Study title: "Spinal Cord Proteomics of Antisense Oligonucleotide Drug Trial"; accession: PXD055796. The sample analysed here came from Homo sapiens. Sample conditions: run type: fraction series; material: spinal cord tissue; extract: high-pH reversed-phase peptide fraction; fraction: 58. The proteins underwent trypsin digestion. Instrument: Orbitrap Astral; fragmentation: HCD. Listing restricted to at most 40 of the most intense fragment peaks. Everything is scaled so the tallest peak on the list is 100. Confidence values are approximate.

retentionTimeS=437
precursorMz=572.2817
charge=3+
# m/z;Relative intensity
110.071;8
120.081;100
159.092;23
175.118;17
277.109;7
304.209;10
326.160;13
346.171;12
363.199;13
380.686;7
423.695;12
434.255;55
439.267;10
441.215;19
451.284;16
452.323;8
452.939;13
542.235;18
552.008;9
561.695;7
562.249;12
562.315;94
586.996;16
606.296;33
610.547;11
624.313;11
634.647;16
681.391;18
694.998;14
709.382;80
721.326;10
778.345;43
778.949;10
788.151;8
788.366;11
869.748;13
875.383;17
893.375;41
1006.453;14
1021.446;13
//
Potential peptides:
* [+304.2071]-EQFLDGDGWTSR | near certain
Mods: a TMTpro tag on the N-terminus
Calculated mass: 1713.8283 Da
Mass error: -2.9 ppm
Share of listed intensity explained: 64%
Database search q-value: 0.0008
Taxon: Homo sapiens
Observed mass: 1713.823 Da
Stretches of unproven order: G8-W9, T10-S11
Fragment assignments: 120.08 = F immonium; 159.09 = W immonium; 175.12 = y1; 346.17 = y3-NH3; 363.20 = y3; 434.26 = b1; 562.32 = b2; 606.30 = y5; 681.39 = a3; 709.38 = b3; 721.33 = y6; 778.35 = y7; 893.38 = y8; 1006.45 = y9